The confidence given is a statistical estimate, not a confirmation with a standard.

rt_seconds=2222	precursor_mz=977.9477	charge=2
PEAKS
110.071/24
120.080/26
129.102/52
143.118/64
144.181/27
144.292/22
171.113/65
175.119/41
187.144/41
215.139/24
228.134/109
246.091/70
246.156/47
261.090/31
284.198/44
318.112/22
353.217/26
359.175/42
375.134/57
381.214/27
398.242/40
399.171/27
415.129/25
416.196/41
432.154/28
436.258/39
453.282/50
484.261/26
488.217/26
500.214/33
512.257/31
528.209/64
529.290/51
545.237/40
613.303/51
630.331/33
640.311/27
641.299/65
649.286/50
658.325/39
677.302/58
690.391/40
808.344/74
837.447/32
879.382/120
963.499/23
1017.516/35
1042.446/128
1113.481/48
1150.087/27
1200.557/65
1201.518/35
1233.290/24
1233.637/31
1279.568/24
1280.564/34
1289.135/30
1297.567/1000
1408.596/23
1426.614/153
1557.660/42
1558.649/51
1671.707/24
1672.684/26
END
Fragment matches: 175.119 = y1 +R | 246.156 = y2 +A | 677.302 = y6 | 808.344 = y7 +M | 879.382 = y8 +A | 1042.446 = y9 +Y | 1113.481 = y10 +A | 1297.567 = y12 +PS | 649.286 = y12^2+ | 1426.614 = y13 +E | 1557.660 = y14 +M | 1671.707 = y15 +N | 171.113 = b2 +GI | 284.198 = b3 +L | 398.242 = b4 +N | 658.325 = b6 +ME | 1279.568 = y12-18 | 1408.596 = y13-18 | 381.214 = b4-17 | 512.257 = b5-17 | 640.311 = b6-18 | 641.299 = b6-17 | 143.118 = a2 | 630.331 = a6 | 228.134 = int(LN) | 246.091 = int(NM) | 261.090 = int(ME) | 359.175 = int(LNM) | 375.134 = int(NME) | 432.154 = int(CQAE) | 488.217 = int(LNME) | 1280.564 = y12-18 M+1
Match: GILNMEPSAYAMCQAEAR
P(correct): 99%
PTMs: none
Molecular formula: C81H131N23O27S3
Explained intensity: 70%
Bond coverage: 12 of 17
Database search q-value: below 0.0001
Neutral mass: 1953.881 Da

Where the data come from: Sample species: Akkermansia muciniphila ATCC BAA-835. Sample conditions: strain: MucT (ATCC BAA-835); material: cells; medium: basal medium; treatment: vehicle control; time: 21 h. Enzymatic digestion was performed using trypsin. Which instrument and fragmentation? Orbitrap Exploris 480 and HCD.